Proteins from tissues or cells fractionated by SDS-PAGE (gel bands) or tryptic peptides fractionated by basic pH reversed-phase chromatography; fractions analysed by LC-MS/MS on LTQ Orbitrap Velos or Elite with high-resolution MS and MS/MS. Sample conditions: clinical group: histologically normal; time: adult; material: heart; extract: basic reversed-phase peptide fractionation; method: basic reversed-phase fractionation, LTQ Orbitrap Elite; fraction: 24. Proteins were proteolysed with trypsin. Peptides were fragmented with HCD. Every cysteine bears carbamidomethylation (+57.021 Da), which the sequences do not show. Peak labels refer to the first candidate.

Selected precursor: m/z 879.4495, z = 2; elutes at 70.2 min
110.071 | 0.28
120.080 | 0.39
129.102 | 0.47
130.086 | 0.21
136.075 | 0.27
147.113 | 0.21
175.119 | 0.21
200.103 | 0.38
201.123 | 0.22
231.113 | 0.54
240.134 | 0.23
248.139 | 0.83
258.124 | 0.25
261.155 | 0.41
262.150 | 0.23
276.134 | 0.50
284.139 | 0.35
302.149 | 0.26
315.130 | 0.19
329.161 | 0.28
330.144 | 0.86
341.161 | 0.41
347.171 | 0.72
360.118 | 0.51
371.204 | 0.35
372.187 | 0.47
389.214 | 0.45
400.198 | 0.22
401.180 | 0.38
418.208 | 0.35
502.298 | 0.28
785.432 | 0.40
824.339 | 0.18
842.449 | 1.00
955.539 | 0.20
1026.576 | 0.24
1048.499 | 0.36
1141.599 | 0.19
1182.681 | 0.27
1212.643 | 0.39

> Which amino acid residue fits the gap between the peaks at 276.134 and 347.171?
The two peaks differ by 71.037; this matches alanine (A), residue mass 71.037.

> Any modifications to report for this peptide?
Yes, the peptide is modified: deamidation on N7.

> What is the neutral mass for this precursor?
First m/z − 1.00728, then × 2: 1756.884 Da.

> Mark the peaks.
- y1, 147.113
- y2, 261.155
- y3, 389.214
- y4, 502.298
- y6, 785.432
- y7, 842.449
- y8, 955.539
- y9, 1026.576
- y10, 1141.599
- y11, 1212.643
- b2, 276.134
- b3, 347.171
- b4, 418.208
- y1-H2O, 129.102
- y1-NH3, 130.086
- y3-H2O, 371.204
- y3-NH3, 372.187
- b2-H2O, 258.124
- b3-H2O, 329.161
- b3-NH3, 330.144
- b4-H2O, 400.198
- b4-NH3, 401.180
- a2, 248.139
- int(AQ), 200.103
- int(PW), 284.139
- int(QAN[Deamidated]), 315.130
- int(GPW), 341.161
- Imm-F, 120.080

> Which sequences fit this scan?
QFAAQAN[Deamidated]AIGPWIQNK (0.99)

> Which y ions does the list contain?
y1, y2, y3, y4, y6, y7, y8, y9, y10 and y11.